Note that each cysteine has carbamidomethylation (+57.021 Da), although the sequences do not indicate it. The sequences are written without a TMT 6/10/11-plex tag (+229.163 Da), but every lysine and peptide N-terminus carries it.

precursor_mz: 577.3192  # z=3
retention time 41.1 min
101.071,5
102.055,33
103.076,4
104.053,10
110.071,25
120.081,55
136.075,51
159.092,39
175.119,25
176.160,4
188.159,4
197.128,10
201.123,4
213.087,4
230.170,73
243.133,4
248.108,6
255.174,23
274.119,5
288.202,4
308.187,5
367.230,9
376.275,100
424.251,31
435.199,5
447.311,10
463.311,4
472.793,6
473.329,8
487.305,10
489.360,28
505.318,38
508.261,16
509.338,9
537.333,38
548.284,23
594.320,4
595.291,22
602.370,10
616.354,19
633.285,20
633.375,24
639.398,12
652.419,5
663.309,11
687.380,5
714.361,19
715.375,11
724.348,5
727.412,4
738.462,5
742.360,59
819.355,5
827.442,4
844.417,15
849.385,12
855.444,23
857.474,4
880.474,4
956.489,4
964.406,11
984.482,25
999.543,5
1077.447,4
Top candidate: YDSFIELQEK (confidence 99%)
Mods: only the fixed ones
Error: +1.0 ppm
Backbone bonds with an ion: 8 of 9
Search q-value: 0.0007
From protein: Phenylalanine--tRNA ligase beta subunit (FARSB, Q9NSD9)
Taxon: Homo sapiens
Observed mass: 1728.936 Da
Peak assignments:
y(1): 376.275
intact tag: 230.170
b(4): 742.360
immonium F: 120.081
immonium Y: 136.075
y(2): 505.318
immonium E: 102.055
b(6): 984.482
y(3): 633.375
b(5): 855.444
b(3): 595.291
a(4): 714.361
y(3)-NH3: 616.354
b(2): 508.261
y(2)-H2O: 487.305
immonium Q: 101.071
y(3)-H2O²⁺: 308.187
b(4)-H2O: 724.348
a(6): 956.489
internal IE: 243.133
Looks chimeric with: HGIVEDWDLMER, charge 3, m/z 576.96; its peaks: y(1) 175.119, b(2) 424.251, y(3) 435.199, b(3) 537.333, y(4) 548.284, y(5) 663.309, y(6) 849.385, b(6) 880.474

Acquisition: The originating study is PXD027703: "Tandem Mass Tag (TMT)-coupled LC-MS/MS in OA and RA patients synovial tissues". This one is from Homo sapiens. Sample details: run type: fraction series; material: synovial tissue; mixed groups: rheumatoid arthritis pools and osteoarthritis pools; extract: high pH reversed-phase peptide fraction. The peptides result from digestion with trypsin. Instrument: Q Exactive (fragmentation by HCD).